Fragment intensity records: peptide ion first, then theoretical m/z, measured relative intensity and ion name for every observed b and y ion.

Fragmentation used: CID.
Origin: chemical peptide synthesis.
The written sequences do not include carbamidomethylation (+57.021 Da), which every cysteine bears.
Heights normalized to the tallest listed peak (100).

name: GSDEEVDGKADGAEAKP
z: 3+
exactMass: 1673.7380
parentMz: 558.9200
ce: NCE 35
M/Z|relative abundance|annotation
260.088|3|b3
315.203|3|y3
344.169|6|y7++
379.688|6|y8++
389.130|9|b4
443.735|5|y9++
444.245|5|y4
459.196|2|b9++
472.246|35|y10++
494.715|5|b10++
515.282|8|y5
518.173|20|b5
529.759|100|y11++
572.304|13|y6
579.293|69|y12++
617.241|25|b6
643.815|71|y13++
687.331|11|y7
708.336|36|y14++
716.297|1|b15++
732.268|5|b7
758.368|10|y8
765.850|36|y15++
789.290|3|b8
917.385|4|b9
988.422|3|b10

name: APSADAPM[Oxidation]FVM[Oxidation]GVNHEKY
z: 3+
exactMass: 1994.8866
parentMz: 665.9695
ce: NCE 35
M/Z|relative abundance|annotation
256.129|5|b3
310.176|2|y2
327.166|4|b4
345.664|1|y5++
423.709|3|y7++
439.219|2|y3
442.193|4|b5
497.227|2|y8++
513.230|4|b6
546.761|1|y9++
610.283|4|b7
620.295|2|y10++
690.321|4|y5
693.813|1|y11++
742.339|39|y12++
757.319|5|b8
777.858|29|y13++
779.345|6|b15++
835.371|40|y14++
843.866|7|b16++
846.410|5|y7
870.890|21|y15++
904.387|5|b9
907.914|7|b17++
914.406|100|y16++
962.932|5|y17++
993.446|9|y8
1003.455|2|b10
1092.514|1|y9

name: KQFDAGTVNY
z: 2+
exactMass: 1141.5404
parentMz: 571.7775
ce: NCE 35
M/Z|relative abundance|annotation
182.081|10|y1
257.161|2|b2
296.124|47|y2
374.685|1|b7++
395.193|11|y3
404.229|11|b3
424.219|6|b8++
481.241|81|b9++
496.240|5|y4
519.256|16|b4
553.262|20|y5
590.293|23|b5
624.299|11|y6
647.315|7|b6
739.326|9|y7
748.362|30|b7
847.431|100|b8
886.394|8|y8
961.474|38|b9
1014.453|2|y9

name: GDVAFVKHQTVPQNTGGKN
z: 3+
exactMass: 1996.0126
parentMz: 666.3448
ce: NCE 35
M/Z|relative abundance|annotation
272.124|7|b3
318.177|2|y3
343.161|6|b4
375.199|2|y4
408.204|19|y8++
457.738|3|y9++
476.246|2|y5
490.230|7|b5
491.759|6|b9++
542.283|10|b10++
572.291|3|y11++
589.298|7|b6
590.289|7|y6
591.817|63|b11++
640.343|7|b12++
704.868|8|y13++
718.348|2|y7
754.402|19|y14++
761.394|4|b14++
811.918|2|b15++
815.401|100|y8
827.937|18|y15++
840.429|12|b16++
854.452|6|b8
863.455|28|y16++
868.939|11|b17++
912.989|5|y17++
914.469|7|y9
932.987|20|b18++
982.510|1|b9
1015.517|5|y10
1083.558|2|b10
1182.627|13|b11

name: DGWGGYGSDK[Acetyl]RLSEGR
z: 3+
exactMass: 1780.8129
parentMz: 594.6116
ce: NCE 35
M/Z|relative abundance|annotation
359.135|9|b3
416.156|5|b4
444.257|6|y7++
473.178|2|b5
501.770|2|y8++
545.286|6|y9++
573.797|25|y10++
636.241|3|b6
655.328|7|y11++
683.839|18|y12++
712.350|100|y13++
805.390|4|y14++
895.322|1|b9

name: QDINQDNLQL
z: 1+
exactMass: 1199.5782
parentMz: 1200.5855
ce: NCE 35
M/Z|relative abundance|annotation
471.220|10|b4
599.278|20|b5
714.305|20|b6
730.373|7|y6
828.348|17|b7
844.416|20|y7
941.432|40|b8
957.500|7|y8
1069.491|100|b9

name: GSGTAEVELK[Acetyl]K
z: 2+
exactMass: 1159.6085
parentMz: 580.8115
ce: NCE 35
M/Z|relative abundance|annotation
303.130|15|b4
317.218|24|y2
374.167|14|b5
429.750|2|y7++
430.302|39|y3
480.274|7|y8++
503.210|17|b6
508.785|28|y9++
552.301|3|y10++
559.345|84|y4
602.278|20|b7
658.413|78|y5
731.321|15|b8
787.456|100|y6
844.405|12|b9
858.493|78|y7
959.541|7|y8
1014.510|51|b10
1016.562|11|y9

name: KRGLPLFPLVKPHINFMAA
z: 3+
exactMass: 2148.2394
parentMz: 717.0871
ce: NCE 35
M/Z|relative abundance|annotation
292.133|3|y3
406.761|40|b7++
439.201|4|y4
450.723|3|y8++
455.309|19|b4
511.829|23|b9++
514.771|3|y9++
552.362|5|b5
553.244|5|y5
561.363|47|b10++
564.305|3|y10++
620.847|100|y11++
625.411|55|b11++
665.446|19|b6
666.328|8|y6
669.374|41|y12++
673.937|33|b12++
742.467|12|b13++
799.450|29|y14++
803.387|3|y7
812.514|89|b7
847.976|3|y15++
856.030|19|b15++
900.440|19|y8
909.567|3|b8
929.564|31|b16++
933.029|3|y17++
995.085|18|b17++
1011.079|6|y18++
1022.651|5|b9
1028.535|8|y9
1030.603|8|b18++
1121.719|5|b10
1127.603|6|y10
1249.814|8|b11
1337.740|5|y12

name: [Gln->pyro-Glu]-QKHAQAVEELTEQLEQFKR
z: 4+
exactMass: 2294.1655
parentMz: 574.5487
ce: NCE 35
M/Z|relative abundance|annotation
175.119|2|y1
240.134|1|b2
303.214|1|y2
324.167|4|b6++
354.195|3|y5++
359.861|20|y8+++
373.701|25|b7++
377.193|2|b3
393.544|2|y9+++
406.875|2|b11+++
410.737|4|y6++
431.238|7|y10+++
438.222|4|b8++
448.230|9|b4
450.282|5|y3
474.767|11|y7++
492.576|4|b13+++
502.743|8|b9++
530.270|8|b14+++
539.288|19|y8++
550.290|7|y13+++
559.285|18|b10++
578.341|1|y4
589.812|54|y9++
609.809|2|b11++
640.334|4|y16+++
646.354|32|y10++
647.326|16|b6
674.331|3|b12++
686.020|4|y17+++
707.383|5|y5
710.875|46|y11++
738.360|4|b13++
746.394|9|b7
775.396|100|y12++
820.468|3|y6
824.931|11|y13++
859.423|1|b15++
860.449|5|y14++
875.437|3|b8
923.453|2|b16++
948.526|1|y7
1004.480|3|b9